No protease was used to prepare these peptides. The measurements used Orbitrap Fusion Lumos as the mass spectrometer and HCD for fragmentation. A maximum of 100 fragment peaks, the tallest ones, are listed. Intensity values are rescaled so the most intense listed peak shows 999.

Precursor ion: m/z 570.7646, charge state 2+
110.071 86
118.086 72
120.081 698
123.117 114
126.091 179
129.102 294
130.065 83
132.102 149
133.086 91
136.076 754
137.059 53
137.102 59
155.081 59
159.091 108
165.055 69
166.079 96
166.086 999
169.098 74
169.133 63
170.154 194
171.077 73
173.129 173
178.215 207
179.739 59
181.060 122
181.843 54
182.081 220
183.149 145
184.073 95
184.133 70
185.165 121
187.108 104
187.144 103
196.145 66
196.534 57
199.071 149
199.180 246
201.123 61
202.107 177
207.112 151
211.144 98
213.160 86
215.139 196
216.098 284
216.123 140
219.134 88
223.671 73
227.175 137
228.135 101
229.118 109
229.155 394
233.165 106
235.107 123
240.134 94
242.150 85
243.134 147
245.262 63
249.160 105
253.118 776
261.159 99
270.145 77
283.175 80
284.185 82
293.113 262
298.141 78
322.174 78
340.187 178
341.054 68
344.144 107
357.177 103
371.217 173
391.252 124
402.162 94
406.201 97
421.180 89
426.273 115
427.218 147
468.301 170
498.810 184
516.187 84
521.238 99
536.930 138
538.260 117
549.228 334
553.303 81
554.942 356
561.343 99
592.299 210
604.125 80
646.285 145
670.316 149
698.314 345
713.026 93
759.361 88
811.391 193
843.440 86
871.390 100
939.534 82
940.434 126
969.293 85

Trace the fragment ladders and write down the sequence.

Given a precursor m/z of 570.7646 and a charge of 2+, the neutral mass equals 1139.515 Da.

y ladder, read from the C-terminal end, beginning with water plus a proton (19.018):
y1 166.086: +147.068 = F
y2 253.118: +87.032 = S
y(n) 592.299: +339.181 = a stretch that the mass alone does not identify
What is left from the last y ion to MH+: 548.22 = a stretch that the mass alone does not identify

b series read N-terminus first; origin at a proton (1.007):
b2 216.098: +215.091 = possibly N + T, or Q + S
b(n) 402.162: +186.064 = possibly W, or A + D, or E + G
b(n) 549.228: +147.066 = F
b(n) 646.285: +97.057 = P
b(n) 759.361: +113.076 = L/I
What remains between the final b ion and the whole peptide (MH+, less water)? 363.15 = a stretch that the mass alone does not identify

Across the two ladders, b 759.361 to the complement of y 253.118: 129.05 = E

Result: {215.091}{186.064}FPLESF, incomplete where a mass is shown. L stands for leucine or isoleucine, which have the same mass.

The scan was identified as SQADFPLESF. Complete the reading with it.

215.091 = SQ (calculated 215.091)
186.064 = AD (calculated 186.064)
The whole peptide comes to 1139.514 Da, against 1139.515 measured.

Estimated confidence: 99%
Matched peaks: [(120.081, "F immonium"), (166.086, "y1"), (199.071, "b2-17"), (216.098, "b2"), (235.107, "y2-18"), (253.118, "y2"), (322.174, "int PLE-18"), (340.187, "int PLE"), (402.162, "b4"), (427.218, "int PLES"), (521.238, "a5"), (549.228, "b5"), (592.299, "y5"), (646.285, "b6"), (759.361, "b7"), (871.390, "b8-17")]